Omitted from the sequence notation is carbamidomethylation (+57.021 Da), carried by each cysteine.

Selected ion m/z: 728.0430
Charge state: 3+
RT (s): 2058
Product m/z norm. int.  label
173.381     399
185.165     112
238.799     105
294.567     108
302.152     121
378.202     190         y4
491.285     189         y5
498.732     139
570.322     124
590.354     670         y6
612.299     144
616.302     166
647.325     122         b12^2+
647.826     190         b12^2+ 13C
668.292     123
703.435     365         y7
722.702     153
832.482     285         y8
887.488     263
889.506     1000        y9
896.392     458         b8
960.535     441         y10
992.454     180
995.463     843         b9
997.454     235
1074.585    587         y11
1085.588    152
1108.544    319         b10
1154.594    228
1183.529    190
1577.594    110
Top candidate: LDCGDHVVVINAGEIVLSGSK (prob. 99%)
Modifications: only the fixed ones
Elemental formula: C93H156N26O32S
Mass error: -1.3 ppm
Matched intensity: 65%
Bonds covered: 10 of 20
Taxon: Ferrimicrobium acidiphilum
Precursor neutral mass: 2181.107 Da
Termini: one end was not made by the enzyme
Residues whose order the peaks leave open: L1-V8, S18-K21

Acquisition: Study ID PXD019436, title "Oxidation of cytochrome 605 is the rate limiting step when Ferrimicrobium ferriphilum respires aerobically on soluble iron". Species sampled: Ferrimicrobium acidiphilum DSM 19497. Experimental condition: strain: DSM 19497; material: cells. Proteins were subjected to digestion with trypsin. Data were collected with HCD fragmentation on Orbitrap Fusion.